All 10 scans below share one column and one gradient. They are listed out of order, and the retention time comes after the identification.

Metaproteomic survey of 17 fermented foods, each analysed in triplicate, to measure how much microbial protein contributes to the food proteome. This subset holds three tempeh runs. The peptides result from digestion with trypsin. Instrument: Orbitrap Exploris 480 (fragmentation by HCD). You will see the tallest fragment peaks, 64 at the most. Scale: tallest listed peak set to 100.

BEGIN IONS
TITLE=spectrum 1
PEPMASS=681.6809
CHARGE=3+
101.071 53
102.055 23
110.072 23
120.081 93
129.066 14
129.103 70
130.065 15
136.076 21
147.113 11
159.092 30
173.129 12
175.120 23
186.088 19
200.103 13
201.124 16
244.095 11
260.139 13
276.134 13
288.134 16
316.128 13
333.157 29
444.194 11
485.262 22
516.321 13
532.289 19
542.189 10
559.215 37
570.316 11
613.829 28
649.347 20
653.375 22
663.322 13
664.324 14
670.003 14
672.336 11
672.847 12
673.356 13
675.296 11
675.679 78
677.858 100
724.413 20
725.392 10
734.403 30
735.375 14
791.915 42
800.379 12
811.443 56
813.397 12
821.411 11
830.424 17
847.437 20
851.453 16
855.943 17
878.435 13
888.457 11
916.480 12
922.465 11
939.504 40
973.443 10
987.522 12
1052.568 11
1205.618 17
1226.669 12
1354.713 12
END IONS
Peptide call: QGFQDIGASSLQSAHDLLR 99%
Fragment ions: 101.071 is a1, 110.072 is H immonium, 120.081 is F immonium, 129.066 is internal GA, 173.129 is internal SL-CO, 175.120 is y1, 186.088 is b2, 201.124 is internal SL, 244.095 is internal QD, 276.134 is internal FQ, 316.128 is b3-NH3, 333.157 is b3, 444.194 is b4-NH3, 516.321 is y4, 559.215 is b5-NH3, 570.316 is y10²⁺, 613.829 is y11²⁺, 649.347 is y12²⁺, 653.375 is y5, 675.679 is precursor-H2O³⁺, 677.858 is y13²⁺, 724.413 is y6, 725.392 is y14-H2O²⁺, 734.403 is y14²⁺, 791.915 is y15²⁺, 811.443 is y7, 847.437 is y16-NH3²⁺, 855.943 is y16²⁺, 939.504 is y8, 973.443 is b10-H2O, 1354.713 is y13
tR = 78.8 min

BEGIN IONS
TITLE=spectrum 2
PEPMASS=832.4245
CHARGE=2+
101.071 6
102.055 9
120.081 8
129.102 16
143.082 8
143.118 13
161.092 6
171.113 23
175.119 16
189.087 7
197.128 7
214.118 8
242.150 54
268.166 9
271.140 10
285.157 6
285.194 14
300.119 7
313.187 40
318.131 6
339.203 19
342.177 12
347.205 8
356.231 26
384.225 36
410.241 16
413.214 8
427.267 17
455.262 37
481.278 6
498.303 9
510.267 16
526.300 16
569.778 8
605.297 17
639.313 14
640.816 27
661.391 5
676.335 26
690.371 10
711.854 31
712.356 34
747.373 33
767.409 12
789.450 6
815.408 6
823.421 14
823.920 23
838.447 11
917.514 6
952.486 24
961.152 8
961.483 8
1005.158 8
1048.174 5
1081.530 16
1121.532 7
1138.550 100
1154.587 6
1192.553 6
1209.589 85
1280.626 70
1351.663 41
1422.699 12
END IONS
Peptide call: GLAAAAAGENAKEYTAR 99%
Fragment ions: 102.055 is E immonium, 143.082 is internal AA, 143.118 is a2, 171.113 is b2, 175.119 is y1, 214.118 is internal AAA, 242.150 is b3, 271.140 is internal AAAG, 285.157 is internal AAAA, 285.194 is a4, 313.187 is b4, 347.205 is y3, 356.231 is a5, 384.225 is b5, 427.267 is a6, 455.262 is b6, 498.303 is a7, 510.267 is y4, 526.300 is b7, 569.778 is y10²⁺, 605.297 is y11²⁺, 639.313 is y5, 640.816 is y12²⁺, 676.335 is y13²⁺, 711.854 is y14²⁺, 712.356 is y14²⁺ isotope, 747.373 is y15²⁺, 767.409 is y6, 823.421 is precursor-H2O²⁺, 823.920 is precursor-H2O²⁺ isotope, 838.447 is y7, 952.486 is y8, 1081.530 is y9, 1121.532 is y10-NH3, 1138.550 is y10, 1154.587 is b13, 1192.553 is y11-NH3, 1209.589 is y11, 1280.626 is y12, 1351.663 is y13, 1422.699 is y14
tR = 43.5 min

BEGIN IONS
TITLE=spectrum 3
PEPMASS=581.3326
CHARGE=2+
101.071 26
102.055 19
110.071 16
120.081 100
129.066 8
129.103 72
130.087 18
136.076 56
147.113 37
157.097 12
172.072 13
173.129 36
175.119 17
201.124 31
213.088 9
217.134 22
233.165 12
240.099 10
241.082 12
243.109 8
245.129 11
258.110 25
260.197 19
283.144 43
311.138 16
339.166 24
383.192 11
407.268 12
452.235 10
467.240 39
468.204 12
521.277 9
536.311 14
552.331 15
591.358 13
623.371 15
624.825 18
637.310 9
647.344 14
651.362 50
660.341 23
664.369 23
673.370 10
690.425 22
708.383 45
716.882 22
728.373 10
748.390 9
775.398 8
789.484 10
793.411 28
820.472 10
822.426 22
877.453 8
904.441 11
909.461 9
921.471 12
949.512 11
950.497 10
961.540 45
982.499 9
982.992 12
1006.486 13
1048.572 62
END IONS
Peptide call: ISGDVVSMLLK 99%
Fragment ions: 129.103 is y1-H2O, 130.087 is y1-NH3, 147.113 is y1, 173.129 is a2, 201.124 is b2, 260.197 is y2, 591.358 is y5, 690.425 is y6, 789.484 is y7, 961.540 is y9, 1048.572 is y10
Probable co-eluting peptide: RFYLAGNQEQEFLK (3+), giving 407.268 is y3, 467.240 is b3, 536.311 is y4, 651.362 is b5, 664.369 is y5, 708.383 is b6, 793.411 is y6, 822.426 is b7, 921.471 is y7
tR = 89.9 min

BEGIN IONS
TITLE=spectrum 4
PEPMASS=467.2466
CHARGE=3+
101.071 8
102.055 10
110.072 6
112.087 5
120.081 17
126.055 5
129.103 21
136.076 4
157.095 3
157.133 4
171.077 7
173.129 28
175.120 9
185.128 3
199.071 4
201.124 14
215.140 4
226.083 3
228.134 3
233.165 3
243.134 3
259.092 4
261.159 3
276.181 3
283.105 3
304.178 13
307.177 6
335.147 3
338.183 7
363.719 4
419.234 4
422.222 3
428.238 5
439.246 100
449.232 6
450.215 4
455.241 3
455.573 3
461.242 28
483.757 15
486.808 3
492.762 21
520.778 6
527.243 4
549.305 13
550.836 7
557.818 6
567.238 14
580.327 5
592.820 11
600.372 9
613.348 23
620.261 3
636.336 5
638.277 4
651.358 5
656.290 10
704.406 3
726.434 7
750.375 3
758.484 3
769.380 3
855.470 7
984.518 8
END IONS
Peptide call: QSSLEEIFKYR 99%
Fragment ions: 101.071 is a1, 102.055 is E immonium, 112.087 is R-NH3 immonium, 120.081 is F immonium, 136.076 is Y immonium, 175.120 is y1, 199.071 is b2-NH3, 307.177 is y4²⁺, 338.183 is y2, 363.719 is y5²⁺, 419.234 is y6-H2O²⁺, 428.238 is y6²⁺, 461.242 is precursor-H2O³⁺, 483.757 is y7-H2O²⁺, 492.762 is y7²⁺, 527.243 is b5-H2O, 549.305 is y8²⁺, 592.820 is y9²⁺, 613.348 is y4, 636.336 is y10²⁺, 656.290 is b6-H2O, 726.434 is y5, 769.380 is b7-H2O, 855.470 is y6, 984.518 is y7
tR = 67.6 min

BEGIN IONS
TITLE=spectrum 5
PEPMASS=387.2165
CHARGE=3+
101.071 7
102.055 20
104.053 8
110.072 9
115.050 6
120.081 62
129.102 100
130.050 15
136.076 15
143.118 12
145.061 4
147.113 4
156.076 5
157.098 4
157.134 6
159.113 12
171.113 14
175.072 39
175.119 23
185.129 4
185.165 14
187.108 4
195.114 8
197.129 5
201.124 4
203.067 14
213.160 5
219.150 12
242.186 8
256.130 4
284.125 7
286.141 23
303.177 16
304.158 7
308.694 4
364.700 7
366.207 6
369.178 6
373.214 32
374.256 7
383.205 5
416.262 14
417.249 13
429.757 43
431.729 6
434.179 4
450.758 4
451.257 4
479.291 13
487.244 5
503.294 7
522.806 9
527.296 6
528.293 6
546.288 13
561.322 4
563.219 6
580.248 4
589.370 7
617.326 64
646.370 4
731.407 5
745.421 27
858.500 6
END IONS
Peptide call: DSVLKAELER 99%
Fragment ions: 102.055 is E immonium, 175.072 is a2, 175.119 is y1, 203.067 is b2, 284.125 is b3-H2O, 304.158 is y2, 364.700 is y6-NH3²⁺, 373.214 is y6²⁺, 417.249 is y3, 429.757 is y7²⁺, 479.291 is y8²⁺, 522.806 is y9²⁺, 546.288 is y4, 617.326 is y5, 745.421 is y6, 858.500 is y7
tR = 49.9 min

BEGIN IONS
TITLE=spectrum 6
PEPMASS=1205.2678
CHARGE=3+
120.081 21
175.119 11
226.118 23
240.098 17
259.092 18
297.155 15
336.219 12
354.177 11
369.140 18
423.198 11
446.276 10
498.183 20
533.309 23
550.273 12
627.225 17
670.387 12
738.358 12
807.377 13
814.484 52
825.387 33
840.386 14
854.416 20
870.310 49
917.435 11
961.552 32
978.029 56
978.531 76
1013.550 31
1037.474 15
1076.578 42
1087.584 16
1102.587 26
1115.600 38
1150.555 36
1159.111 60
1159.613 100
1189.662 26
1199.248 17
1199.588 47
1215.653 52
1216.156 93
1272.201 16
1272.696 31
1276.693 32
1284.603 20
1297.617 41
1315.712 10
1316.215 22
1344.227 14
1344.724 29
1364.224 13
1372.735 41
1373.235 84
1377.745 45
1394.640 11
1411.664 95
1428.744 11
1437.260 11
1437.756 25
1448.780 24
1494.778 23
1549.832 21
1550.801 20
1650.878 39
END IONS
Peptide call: [Gln->pyro-Glu]-QQEEENEGGSILSGFAPEFLEHAFVVDRQIVR 90%
Fragment ions: 120.081 is F immonium, 175.119 is y1, 240.098 is b2, 336.219 is y5²⁺, 369.140 is b3, 498.183 is b4, 627.225 is b5, 670.387 is y11²⁺, 870.310 is b7, 978.029 is y16²⁺, 978.531 is y16²⁺ isotope, 1013.550 is y17²⁺, 1115.600 is y19²⁺, 1159.111 is y20²⁺, 1159.613 is y20²⁺ isotope, 1199.248 is precursor-H2O³⁺, 1199.588 is precursor-NH3³⁺, 1215.653 is y21²⁺, 1216.156 is y21²⁺ isotope, 1272.201 is y22²⁺, 1272.696 is y22²⁺ isotope, 1315.712 is y23²⁺, 1316.215 is y23²⁺ isotope, 1344.227 is y24²⁺, 1344.724 is y24²⁺ isotope, 1364.224 is y25-NH3²⁺, 1372.735 is y25²⁺, 1373.235 is y25²⁺ isotope, 1428.744 is y26-NH3²⁺, 1437.260 is y26²⁺, 1437.756 is y26²⁺ isotope
Probable co-eluting peptide: HNIGQTSSPDIFNPQAGSITTATSLDFPALSWLK (3+), giving 446.276 is y3, 533.309 is y4, 550.273 is b5, 738.358 is b7, 814.484 is y7, 825.387 is b8, 961.552 is y8, 1037.474 is b10, 1076.578 is y9, 1150.555 is b11, 1189.662 is y10, 1276.693 is y11, 1297.617 is b12, 1377.745 is y12, 1411.664 is b13, 1448.780 is y13, 1549.832 is y14, 1650.878 is y15
tR = 116.3 min

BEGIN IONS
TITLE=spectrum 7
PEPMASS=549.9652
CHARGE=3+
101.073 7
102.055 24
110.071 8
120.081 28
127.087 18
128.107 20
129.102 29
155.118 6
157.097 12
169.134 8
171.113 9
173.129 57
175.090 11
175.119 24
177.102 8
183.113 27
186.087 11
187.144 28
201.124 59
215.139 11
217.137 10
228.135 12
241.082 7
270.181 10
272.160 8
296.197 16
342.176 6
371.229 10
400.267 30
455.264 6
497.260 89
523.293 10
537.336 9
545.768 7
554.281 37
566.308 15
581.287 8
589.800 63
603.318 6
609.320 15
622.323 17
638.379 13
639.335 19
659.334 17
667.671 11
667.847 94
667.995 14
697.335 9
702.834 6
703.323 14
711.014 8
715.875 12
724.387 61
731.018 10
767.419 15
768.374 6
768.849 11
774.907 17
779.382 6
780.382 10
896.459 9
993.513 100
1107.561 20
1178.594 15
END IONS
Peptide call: VTLGVANPEETHPKR 99%
Fragment ions: 102.055 is E immonium, 110.071 is H immonium, 129.102 is internal GV-CO, 157.097 is internal GV, 171.113 is internal LG, 173.129 is a2, 175.119 is y1, 183.113 is b2-H2O, 186.087 is internal AN, 187.144 is internal TL-CO, 201.124 is b2, 215.139 is internal TL, 228.135 is internal GVA, 270.181 is internal LGV, 272.160 is internal TLG, 296.197 is b3-H2O, 342.176 is internal GVAN, 371.229 is b4, 400.267 is y3, 497.260 is y8²⁺, 545.768 is y9-NH3²⁺, 554.281 is y9²⁺, 581.287 is y10-NH3²⁺, 589.800 is y10²⁺, 638.379 is y5, 639.335 is y11²⁺, 659.334 is y12-NH3²⁺, 667.847 is y12²⁺, 715.875 is y13-NH3²⁺, 724.387 is y13²⁺, 767.419 is y6, 774.907 is y14²⁺, 896.459 is y7, 993.513 is y8, 1107.561 is y9, 1178.594 is y10
tR = 40.9 min

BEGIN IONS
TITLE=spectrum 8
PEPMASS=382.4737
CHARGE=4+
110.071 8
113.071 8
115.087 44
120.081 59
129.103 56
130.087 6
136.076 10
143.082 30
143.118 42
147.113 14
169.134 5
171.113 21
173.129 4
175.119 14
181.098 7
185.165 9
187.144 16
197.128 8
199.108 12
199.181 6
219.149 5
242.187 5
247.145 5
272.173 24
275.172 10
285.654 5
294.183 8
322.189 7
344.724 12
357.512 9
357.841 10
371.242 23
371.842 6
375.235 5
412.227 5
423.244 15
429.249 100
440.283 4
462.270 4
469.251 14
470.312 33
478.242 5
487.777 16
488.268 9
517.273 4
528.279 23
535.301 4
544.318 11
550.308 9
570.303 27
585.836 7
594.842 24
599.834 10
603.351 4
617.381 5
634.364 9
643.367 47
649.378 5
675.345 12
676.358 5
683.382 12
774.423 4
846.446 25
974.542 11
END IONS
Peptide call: AAVPTIKYLTGHGAK 99%
Fragment ions: 110.071 is H immonium, 115.087 is a2, 129.103 is y1-H2O, 130.087 is y1-NH3, 136.076 is Y immonium, 143.082 is b2, 143.118 is internal AV-CO, 147.113 is y1, 169.134 is internal VP-CO, 171.113 is internal AV, 181.098 is internal PT-H2O, 197.128 is internal VP, 199.108 is internal PT, 242.187 is internal IK, 275.172 is y3, 285.654 is y6²⁺, 322.189 is y12⁴⁺, 412.227 is y4, 429.249 is y12³⁺, 462.270 is y13³⁺, 469.251 is y5, 487.777 is y9²⁺, 544.318 is y10²⁺, 570.303 is y6, 585.836 is y11-H2O²⁺, 594.842 is y11²⁺, 603.351 is internal PTIKY, 634.364 is y12-H2O²⁺, 643.367 is y12²⁺, 683.382 is y7, 846.446 is y8, 974.542 is y9
tR = 49.2 min

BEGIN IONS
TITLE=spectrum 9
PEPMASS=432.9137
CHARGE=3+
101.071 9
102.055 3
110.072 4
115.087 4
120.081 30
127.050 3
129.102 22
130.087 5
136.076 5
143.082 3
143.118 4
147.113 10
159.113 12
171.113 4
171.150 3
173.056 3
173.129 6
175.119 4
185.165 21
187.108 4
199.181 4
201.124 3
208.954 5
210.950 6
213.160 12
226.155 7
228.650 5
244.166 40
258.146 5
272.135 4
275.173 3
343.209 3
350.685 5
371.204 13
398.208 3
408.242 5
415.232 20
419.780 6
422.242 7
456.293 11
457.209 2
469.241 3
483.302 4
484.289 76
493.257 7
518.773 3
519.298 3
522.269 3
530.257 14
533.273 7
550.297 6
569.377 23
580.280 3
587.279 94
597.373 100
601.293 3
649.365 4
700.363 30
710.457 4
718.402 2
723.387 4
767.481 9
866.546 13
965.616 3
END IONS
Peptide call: DRVIILGDGNPK 99%
Fragment ions: 129.102 is y1-H2O, 130.087 is y1-NH3, 143.118 is internal LG-CO, 147.113 is y1, 171.113 is internal LG, 173.056 is internal GD, 226.155 is y2-H2O, 244.166 is y2, 272.135 is b2, 343.209 is a3, 350.685 is y7²⁺, 371.204 is b3, 398.208 is y4-NH3, 415.232 is y4, 456.293 is a4, 484.289 is b4, 518.773 is b10-NH3²⁺, 530.257 is y5, 569.377 is a5, 587.279 is y6, 597.373 is b5, 700.363 is y7, 710.457 is b6, 767.481 is b7
Probable co-eluting peptide: LVVSKNKPLVVQFQK (4+), giving 213.160 is b2, 275.173 is y2, 422.242 is y3, 550.297 is y4, 649.365 is y5, 866.546 is b8
tR = 51.7 min

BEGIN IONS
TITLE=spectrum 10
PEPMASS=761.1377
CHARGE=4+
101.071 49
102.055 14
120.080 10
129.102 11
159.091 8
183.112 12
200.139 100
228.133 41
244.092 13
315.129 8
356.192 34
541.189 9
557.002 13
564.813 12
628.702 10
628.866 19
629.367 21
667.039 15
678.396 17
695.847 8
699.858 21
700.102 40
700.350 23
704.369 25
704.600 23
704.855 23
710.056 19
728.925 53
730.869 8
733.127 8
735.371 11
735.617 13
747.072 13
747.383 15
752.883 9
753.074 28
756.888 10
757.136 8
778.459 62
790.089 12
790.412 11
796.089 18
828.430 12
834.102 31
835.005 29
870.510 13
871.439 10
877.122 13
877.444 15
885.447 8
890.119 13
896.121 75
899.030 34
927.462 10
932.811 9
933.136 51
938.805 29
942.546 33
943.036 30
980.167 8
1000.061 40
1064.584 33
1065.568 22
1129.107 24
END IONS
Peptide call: NLQGENEEEDSGAIVTVKGGLRVTAPAMR 99%
Fragment ions: 101.071 is Q immonium, 102.055 is E immonium, 200.139 is a2, 228.133 is b2, 244.092 is internal EN, 315.129 is internal QGE, 356.192 is b3, 557.002 is y16³⁺, 564.813 is y11²⁺, 628.702 is y19³⁺, 628.866 is y12²⁺, 629.367 is y12²⁺ isotope, 667.039 is y20³⁺, 678.396 is y13²⁺, 710.056 is y21³⁺, 728.925 is y14²⁺, 753.074 is y22³⁺, 756.888 is precursor-NH3⁴⁺, 757.136 is precursor-NH3⁴⁺ isotope, 778.459 is y15²⁺, 796.089 is y23³⁺, 834.102 is y24³⁺, 835.005 is y16²⁺, 870.510 is y17²⁺, 877.122 is y25³⁺, 896.121 is y26³⁺, 899.030 is y18²⁺, 938.805 is y27³⁺, 942.546 is y19²⁺, 1000.061 is y20²⁺, 1064.584 is y21²⁺, 1129.107 is y22²⁺
tR = 123.6 min